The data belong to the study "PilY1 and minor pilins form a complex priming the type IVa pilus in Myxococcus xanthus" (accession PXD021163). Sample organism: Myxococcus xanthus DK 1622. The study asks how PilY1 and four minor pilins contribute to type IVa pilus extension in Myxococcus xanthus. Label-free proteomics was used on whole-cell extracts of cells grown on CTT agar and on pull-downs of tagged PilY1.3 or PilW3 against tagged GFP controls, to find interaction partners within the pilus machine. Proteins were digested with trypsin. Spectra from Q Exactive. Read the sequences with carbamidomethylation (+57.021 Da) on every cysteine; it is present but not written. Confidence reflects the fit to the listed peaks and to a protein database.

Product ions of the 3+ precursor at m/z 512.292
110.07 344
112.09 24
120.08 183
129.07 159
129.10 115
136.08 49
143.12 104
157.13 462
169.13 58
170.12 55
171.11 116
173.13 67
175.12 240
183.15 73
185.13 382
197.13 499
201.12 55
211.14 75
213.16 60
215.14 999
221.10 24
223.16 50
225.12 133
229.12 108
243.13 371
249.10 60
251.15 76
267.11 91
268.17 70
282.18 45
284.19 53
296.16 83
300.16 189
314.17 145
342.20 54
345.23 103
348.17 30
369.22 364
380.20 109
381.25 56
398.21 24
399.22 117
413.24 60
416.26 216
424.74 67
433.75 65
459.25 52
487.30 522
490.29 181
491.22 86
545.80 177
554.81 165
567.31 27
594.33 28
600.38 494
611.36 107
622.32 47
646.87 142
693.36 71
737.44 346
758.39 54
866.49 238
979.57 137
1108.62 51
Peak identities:
| m/z | ion |
|---|---|
| 175.12 | y_1 +R |
| 345.23 | y_3 +GI |
| 416.26 | y_4 +A |
| 487.30 | y_5 +A |
| 600.38 | y_6 +L |
| 737.44 | y_7 +H |
| 369.22 | y_7^2 |
| 866.49 | y_8 +E |
| 433.75 | y_8^2 |
| 979.57 | y_9 +L |
| 490.29 | y_9^2 |
| 1108.62 | y_10 +E |
| 554.81 | y_10^2 |
| 611.36 | y_11^2 +L |
| 646.87 | y_12^2 +A |
| 243.13 | b_2 +EI |
| 314.17 | b_3 +A |
| 424.74 | y_8-H2O^2 |
| 545.80 | y_10-H2O^2 |
| 225.12 | b_2-H2O |
| 296.16 | b_3-H2O |
| 459.25 | b_8-H2O^2 |
| 215.14 | a_2 |
| 129.07 | internal-AG |
| 143.12 | internal-GI-CO |
| 157.13 | internal-IA-CO |
| 171.11 | internal-GI |
| 185.13 | internal-IA |
| 223.16 | internal-HL-CO |
| 249.10 | internal-EH-H2O |
| 251.15 | internal-HL |
| 267.11 | internal-EH |
| 380.20 | internal-LEH |
| 110.07 | immonium H |
| 112.09 | immonium R-NH3 |
Sequences that fit: {"EIALELEHLAAGIR": "99%"}
Mods: none; Molecular formula: C68H115N19O21; Calculated monoisotopic mass: 1533.8515 Da; Explained intensity: 75%; Bonds covered: 11 of 13; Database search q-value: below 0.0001; Taxon: Myxococcus xanthus; Order not fixed by the main ion series: E1-I2, G12-I13